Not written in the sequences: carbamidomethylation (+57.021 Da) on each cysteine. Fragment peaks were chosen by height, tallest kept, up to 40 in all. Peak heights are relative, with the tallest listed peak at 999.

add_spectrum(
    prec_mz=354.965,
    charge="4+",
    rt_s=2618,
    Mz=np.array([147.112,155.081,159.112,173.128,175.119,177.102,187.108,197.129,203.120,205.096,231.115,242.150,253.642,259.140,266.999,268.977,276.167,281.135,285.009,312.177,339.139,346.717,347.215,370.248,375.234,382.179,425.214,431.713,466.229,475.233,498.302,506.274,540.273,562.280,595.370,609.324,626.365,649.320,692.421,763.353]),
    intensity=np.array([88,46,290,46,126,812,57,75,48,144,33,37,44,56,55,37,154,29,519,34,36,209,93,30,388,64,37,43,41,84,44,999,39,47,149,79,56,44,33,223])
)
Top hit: KQLQQVPGLLHR
Match confidence: fairly high
Modifications: none
Elemental formula: C63H109N21O16
Monoisotopic mass: 1415.8361 Da
Intensity explained: 14%
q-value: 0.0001
Protein: Tubulin tyrosine ligase-like family, member 12 (Ttll12, G3HXU0)
Protein positions: 144-155
Species: Cricetulus griseus
Residues whose order the peaks leave open: K1-L3, G8-L10
Fragment assignments: 175.119 is y1 | 312.177 is y2 | 595.370 is y5 | 692.421 is y6 | 346.717 is y6²⁺ | 370.248 is b3 | 498.302 is b4 | 626.365 is b5 | 609.324 is b5-NH3

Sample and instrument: Derived from Cricetulus griseus. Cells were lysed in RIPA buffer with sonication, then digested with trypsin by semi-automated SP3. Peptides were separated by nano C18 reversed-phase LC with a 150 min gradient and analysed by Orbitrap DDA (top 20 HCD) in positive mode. Recorded for this sample: strain: CHO-K1 (monoclonal antibody producing); material: cells; medium: SFM-II; treatment: 37 °C (no shift). The protease used was trypsin. The mass spectrometer used was Orbitrap Eclipse, with HCD as the fragmentation method.